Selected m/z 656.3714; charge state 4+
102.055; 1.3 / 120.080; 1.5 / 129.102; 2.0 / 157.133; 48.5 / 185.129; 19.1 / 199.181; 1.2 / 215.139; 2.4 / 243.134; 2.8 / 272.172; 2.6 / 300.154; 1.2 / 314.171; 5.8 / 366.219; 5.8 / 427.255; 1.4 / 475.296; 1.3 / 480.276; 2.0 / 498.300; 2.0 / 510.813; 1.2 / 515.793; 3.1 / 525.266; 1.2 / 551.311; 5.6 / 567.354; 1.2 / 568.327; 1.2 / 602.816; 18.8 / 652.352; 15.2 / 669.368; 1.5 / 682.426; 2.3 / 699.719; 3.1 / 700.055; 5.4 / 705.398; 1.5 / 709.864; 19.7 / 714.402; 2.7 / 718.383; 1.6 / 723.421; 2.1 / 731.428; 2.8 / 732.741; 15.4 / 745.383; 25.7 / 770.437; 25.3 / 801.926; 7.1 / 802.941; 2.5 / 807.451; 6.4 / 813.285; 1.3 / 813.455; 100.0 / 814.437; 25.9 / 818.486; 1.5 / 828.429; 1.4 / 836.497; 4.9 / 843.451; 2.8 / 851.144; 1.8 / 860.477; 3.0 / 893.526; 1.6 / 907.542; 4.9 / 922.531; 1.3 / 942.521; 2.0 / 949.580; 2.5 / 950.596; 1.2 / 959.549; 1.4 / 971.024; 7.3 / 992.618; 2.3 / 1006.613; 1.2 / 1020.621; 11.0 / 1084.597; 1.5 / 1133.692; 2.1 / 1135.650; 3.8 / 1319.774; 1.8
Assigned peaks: 272.17 = y2+ | 731.43 = y6+ | 366.22 = y6++ | 860.48 = y7+ | 959.55 = y8+ | 480.28 = y8++ | 515.79 = y9++ | 551.31 = y10++ | 602.82 = y11++ | 652.35 = y12++ | 709.86 = y13++ | 745.38 = y14++ | 801.93 = y15++ | 971.02 = y19++ | 699.72 = y20+++ | 732.74 = y21+++ | 770.44 = y22+++ | 813.46 = y23+++ | 851.14 = y24+++ | 185.13 = b2+ | 314.17 = b3+ | 427.26 = b4+ | 682.43 = b6+ | 836.50 = b8+ | 907.54 = b9+ | 1020.62 = b10+ | 510.81 = b10++ | 567.35 = b11++ | 1319.77 = b13+ | 714.40 = y6-NH3+ | 843.45 = y7-NH3+ | 942.52 = y8-NH3+ | 1084.60 = y10-NH3+ | 818.49 = b8-H2O+ | 157.13 = a2+ | 215.14 = IE-CO internal | 243.13 = IE internal | 300.15 = LAD internal | 498.30 = ELVR internal | 102.06 = imm(E) | 120.08 = imm(F) | 700.06 = y20+++ isotope
Top candidate: AIELVRPGALLADVCAAVEGFVRPR (0.99)
Molecular formula: C117H196N34O32S | Calculated mass: 2621.4476 Da | Precursor error: +3.4 ppm | Backbone bonds with an ion: 19 of 24 | Protein: Methionine aminopeptidase (map, B2UQN2) | Residues: 136-160 | Organism: Akkermansia muciniphila | Neutral mass: 2621.456 Da | Residues whose order the peaks leave open: P7-G8, G20-R23, P24-R25

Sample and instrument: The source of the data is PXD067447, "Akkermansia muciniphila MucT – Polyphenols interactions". The sample was prepared from Akkermansia muciniphila ATCC BAA-835. Conditions of this sample: strain: MucT (ATCC BAA-835); material: cells; medium: basal medium; treatment: vehicle control; time: 21 h. The digest was prepared with trypsin. Acquisition: HCD on Orbitrap Exploris 480.